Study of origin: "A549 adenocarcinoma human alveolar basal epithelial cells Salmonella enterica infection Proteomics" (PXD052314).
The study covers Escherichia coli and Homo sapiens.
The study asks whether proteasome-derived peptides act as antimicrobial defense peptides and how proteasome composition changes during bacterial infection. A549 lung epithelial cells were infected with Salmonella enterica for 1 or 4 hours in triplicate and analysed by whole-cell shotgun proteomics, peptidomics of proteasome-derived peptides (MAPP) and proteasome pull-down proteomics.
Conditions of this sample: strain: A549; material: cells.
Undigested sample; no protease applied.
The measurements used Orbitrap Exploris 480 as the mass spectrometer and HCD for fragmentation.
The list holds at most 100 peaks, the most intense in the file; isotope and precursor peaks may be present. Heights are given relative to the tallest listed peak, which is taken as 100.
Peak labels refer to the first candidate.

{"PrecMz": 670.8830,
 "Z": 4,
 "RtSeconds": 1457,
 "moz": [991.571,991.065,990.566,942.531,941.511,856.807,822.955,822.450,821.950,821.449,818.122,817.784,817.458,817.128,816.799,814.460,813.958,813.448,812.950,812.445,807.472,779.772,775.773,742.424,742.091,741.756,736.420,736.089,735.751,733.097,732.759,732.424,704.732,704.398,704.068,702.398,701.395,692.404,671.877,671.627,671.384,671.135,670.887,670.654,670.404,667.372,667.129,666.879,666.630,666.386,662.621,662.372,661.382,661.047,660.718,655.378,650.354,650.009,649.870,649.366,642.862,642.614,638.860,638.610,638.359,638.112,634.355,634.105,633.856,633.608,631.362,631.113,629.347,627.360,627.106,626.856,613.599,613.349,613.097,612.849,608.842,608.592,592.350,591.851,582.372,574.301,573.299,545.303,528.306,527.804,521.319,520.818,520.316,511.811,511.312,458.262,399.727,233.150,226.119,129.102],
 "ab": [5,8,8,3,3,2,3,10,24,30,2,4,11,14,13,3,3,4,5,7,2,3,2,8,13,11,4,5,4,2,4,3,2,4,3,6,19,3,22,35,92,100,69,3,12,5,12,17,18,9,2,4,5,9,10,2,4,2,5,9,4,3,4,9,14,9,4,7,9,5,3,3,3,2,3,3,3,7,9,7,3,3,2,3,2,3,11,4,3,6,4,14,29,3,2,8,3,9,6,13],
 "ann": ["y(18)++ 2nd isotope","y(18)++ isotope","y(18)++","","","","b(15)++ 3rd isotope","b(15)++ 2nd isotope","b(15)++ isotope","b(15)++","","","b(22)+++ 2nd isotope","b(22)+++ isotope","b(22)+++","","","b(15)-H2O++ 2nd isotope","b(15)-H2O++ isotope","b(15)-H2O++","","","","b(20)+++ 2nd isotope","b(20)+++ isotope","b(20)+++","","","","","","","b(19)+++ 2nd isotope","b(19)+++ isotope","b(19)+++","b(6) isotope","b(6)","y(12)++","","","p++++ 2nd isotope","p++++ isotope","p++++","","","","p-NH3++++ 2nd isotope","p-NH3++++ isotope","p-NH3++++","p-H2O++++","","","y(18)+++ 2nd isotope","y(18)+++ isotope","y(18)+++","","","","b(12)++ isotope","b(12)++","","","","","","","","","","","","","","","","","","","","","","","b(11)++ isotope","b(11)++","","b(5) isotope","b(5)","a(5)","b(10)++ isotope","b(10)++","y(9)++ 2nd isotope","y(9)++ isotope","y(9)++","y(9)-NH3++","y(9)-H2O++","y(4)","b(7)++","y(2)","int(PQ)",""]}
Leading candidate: RDTTVKPGAKKDTKDSRPKLPQTL
P(correct): 0.99
Not ruled out: n/a
Molecular formula: C115H202N36O37 | Calculated monoisotopic mass: 2679.5032 Da | Explained intensity: 71% | Bond coverage: 10 of 23 | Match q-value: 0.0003 | Source protein: Anterior gradient protein 2 homolog (AGR2, O95994) | Precursor neutral mass: 2679.503 Da